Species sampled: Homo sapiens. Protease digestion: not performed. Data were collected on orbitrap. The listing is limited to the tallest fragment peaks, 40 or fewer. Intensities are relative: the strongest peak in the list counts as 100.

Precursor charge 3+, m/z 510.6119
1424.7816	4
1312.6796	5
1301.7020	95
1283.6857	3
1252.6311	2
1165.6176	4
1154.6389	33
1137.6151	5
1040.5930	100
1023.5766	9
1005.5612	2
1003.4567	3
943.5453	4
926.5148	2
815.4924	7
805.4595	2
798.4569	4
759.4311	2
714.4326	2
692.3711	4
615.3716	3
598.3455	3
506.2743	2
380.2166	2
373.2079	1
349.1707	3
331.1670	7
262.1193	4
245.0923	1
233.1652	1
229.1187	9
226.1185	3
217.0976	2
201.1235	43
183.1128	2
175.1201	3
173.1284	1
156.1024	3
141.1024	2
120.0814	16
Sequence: DIFNPQTVGVGRAR
Confidence: confident
Modified residues: none
Mass error: +1.9 ppm
Protein's organism: Homo sapiens
Precursor neutral mass: 1528.814 Da
Order not shown by the fragments: D1-I2, G9-A13
Peaks accounted for:
m/z 120.08: imm. F
m/z 175.12: y1
m/z 201.12: a2
m/z 226.12: int(PQ)
m/z 229.12: b2
m/z 262.12: int(FN)
m/z 598.35: y6-NH3
m/z 615.37: y6
m/z 714.43: y7
m/z 798.46: y8-NH3
m/z 815.49: y8
m/z 926.51: y9-NH3
m/z 943.55: y9
m/z 1023.58: y10-NH3
m/z 1040.59: y10
m/z 1137.62: y11-NH3
m/z 1154.64: y11
m/z 1283.69: y12-H2O
m/z 1301.70: y12